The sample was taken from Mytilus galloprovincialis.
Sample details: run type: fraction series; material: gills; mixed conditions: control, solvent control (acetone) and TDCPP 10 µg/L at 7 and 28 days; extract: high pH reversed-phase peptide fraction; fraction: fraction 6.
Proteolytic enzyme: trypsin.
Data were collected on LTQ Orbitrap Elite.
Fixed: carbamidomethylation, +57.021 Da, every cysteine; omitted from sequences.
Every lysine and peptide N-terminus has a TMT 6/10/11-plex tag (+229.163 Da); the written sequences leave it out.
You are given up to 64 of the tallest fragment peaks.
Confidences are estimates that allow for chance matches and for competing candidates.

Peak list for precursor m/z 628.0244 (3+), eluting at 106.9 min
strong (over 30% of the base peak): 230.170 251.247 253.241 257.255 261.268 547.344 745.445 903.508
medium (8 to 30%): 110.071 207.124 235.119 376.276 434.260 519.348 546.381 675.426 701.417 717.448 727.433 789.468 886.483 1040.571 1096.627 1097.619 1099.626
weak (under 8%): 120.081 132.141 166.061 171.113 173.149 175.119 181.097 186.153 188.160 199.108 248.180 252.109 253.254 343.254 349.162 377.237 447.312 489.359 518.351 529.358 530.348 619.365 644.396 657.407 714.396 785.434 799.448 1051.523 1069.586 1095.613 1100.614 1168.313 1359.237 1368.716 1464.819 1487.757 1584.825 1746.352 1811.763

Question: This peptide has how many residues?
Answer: Its length is 13 residues.

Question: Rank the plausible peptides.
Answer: FGIPTPHNNEGIK (very strong)

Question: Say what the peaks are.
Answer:
mz,ion
110.071,immonium H
120.081,immonium F
171.113,internal-GI
181.097,internal-PT-18
199.108,internal-PT
207.124,internal-PH-28
230.170,cleaved tag
235.119,internal-PH
252.109,internal-HN
349.162,internal-PHN
376.276,y1
377.237,b1
434.260,b2
489.359,y2
519.348,a3
529.358,y3-17
546.381,y3
547.344,b3
644.396,b4
657.407,y4-18
675.426,y4
717.448,a5
727.433,b5-18
745.445,b5
789.468,y5
886.483,y6-17
903.508,y6
1040.571,y7

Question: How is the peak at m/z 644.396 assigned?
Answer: It is b4 at m/z 644.396: the first 4 residues (FGIP), charge 1+.

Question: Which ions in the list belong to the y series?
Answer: y1, y2, y3, y4, y5, y6 and y7.